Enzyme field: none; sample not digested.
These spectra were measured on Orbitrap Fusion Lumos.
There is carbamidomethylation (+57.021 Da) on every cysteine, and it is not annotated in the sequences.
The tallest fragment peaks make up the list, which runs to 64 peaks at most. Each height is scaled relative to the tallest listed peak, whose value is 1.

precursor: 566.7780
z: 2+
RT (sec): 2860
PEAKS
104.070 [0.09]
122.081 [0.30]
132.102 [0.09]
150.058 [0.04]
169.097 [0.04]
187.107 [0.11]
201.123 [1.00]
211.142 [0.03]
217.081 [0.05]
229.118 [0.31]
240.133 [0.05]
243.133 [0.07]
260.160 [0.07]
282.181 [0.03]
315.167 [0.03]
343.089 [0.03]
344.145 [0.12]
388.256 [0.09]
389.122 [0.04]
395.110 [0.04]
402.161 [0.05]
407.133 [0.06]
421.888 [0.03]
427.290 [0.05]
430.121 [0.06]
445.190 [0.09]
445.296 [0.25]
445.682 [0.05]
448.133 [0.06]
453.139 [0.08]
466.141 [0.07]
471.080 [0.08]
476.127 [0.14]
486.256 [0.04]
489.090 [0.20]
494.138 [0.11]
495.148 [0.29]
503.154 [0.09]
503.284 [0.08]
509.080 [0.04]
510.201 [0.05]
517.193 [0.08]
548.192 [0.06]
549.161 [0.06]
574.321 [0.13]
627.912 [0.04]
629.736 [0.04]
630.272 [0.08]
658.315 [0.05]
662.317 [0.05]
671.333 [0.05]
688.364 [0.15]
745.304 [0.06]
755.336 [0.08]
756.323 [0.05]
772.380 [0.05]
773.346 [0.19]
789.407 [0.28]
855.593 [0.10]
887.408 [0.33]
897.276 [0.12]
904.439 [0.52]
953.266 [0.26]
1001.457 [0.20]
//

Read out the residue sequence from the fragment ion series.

The precursor sits at m/z 566.7780 with charge 2+, so the neutral mass is 1131.541 Da.

Starting from water plus a proton (19.018), the y series reads from the C-terminus:
y1 132.102: +113.084 = L/I
y2 260.160: +128.058 = Q
y3 388.256: +128.096 = K
y4 503.284: +115.028 = D
y5 574.321: +71.037 = A
y6 688.364: +114.043 = N
y7 789.407: +101.043 = T
y8 904.439: +115.032 = D
Between the last y ion and the whole peptide (MH+): 228.11 = a gap that fits D + L/I, or E + V, or M + P (order open)

Here is the b series, read from the N-terminus and starting from a proton (1.007):
b2 229.118: +228.111 = a gap that fits D + L/I, or E + V, or M + P (order open)
b3 344.145: +115.027 = D
b4 445.190: +101.045 = T
b6 630.272: +185.082 = a gap that fits A + N, or G + Q (order open)
b7 745.304: +115.032 = D
b9 1001.457: +256.153 = a gap that fits K + Q (order open)
From the last b ion to the whole peptide (MH+ - H2O): 113.08 = L/I

These steps get as far as [228.111]DTNADKQL, leaving the gaps open. Leu and Ile weigh the same, so both are written L.

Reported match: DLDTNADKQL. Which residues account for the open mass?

DL accounts for the 228.111 gap (calc. 228.111).
Calculated mass 1131.541 Da; observed 1131.541 Da.

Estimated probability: 0.99
Fragment matches: y1 at 132.102; y2 at 260.160; y3 at 388.256; y4 at 503.284; y5 at 574.321; y6 at 688.364; y7 at 789.407; y8 at 904.439; b2 at 229.118; b3 at 344.145; b4 at 445.190; b6 at 630.272; b7 at 745.304; b9 at 1001.457; y2-NH3 at 243.133; y4-NH3 at 486.256; y6-NH3 at 671.333; y7-NH3 at 772.380; y8-NH3 at 887.408; a2 at 201.123; internal-DT at 217.081; internal-ADK at 315.167; internal-DTNA at 402.161